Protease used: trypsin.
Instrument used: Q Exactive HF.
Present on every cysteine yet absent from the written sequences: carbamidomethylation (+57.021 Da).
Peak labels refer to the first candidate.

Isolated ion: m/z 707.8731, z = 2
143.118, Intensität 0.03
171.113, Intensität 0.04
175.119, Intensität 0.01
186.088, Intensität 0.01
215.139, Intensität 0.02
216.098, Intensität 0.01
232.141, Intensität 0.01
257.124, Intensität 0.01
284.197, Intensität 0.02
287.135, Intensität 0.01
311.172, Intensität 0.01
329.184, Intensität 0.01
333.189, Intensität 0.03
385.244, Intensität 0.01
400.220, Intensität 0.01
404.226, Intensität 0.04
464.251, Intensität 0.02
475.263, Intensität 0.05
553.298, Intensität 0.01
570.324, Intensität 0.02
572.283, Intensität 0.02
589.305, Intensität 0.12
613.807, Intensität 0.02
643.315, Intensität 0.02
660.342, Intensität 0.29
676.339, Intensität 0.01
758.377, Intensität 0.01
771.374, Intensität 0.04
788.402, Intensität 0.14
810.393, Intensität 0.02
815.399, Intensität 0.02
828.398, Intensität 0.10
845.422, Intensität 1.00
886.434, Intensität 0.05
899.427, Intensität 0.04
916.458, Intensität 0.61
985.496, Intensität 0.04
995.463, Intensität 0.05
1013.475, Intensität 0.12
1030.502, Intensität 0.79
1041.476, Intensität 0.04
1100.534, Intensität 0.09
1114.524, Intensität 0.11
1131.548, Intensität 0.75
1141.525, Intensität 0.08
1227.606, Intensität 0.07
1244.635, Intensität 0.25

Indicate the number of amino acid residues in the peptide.
A total of 15 residues.

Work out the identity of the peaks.
ion	m/z
y1	175.119
y2	232.141
y3	333.189
y4	404.226
y5	475.263
y6	589.305
y7	660.342
y8	788.402
y9	845.422
y10	916.458
y11	1030.502
y12	1131.548
y13	1244.635
b2	171.113
b3	284.197
b4	385.244
b6	570.324
y6-NH3	572.283
y7-NH3	643.315
y8-NH3	771.374
y9-NH3	828.398
y10-NH3	899.427
y11-NH3	1013.475
y12-NH3	1114.524
y13-NH3	1227.606
b6-NH3	553.298
a2	143.118
int(NA)	186.088
int(LT)	215.139
int(TN)	216.098
int(AGQ)	257.124
int(TNA)	287.135
int(LTN-H2O)	311.172
int(LTN)	329.184
int(LTNA)	400.220

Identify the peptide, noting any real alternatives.
AVLTNAGQANAATGR
P(correct): 0.99

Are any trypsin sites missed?
No missed cleavages.

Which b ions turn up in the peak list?
b2, b3, b4 and b6.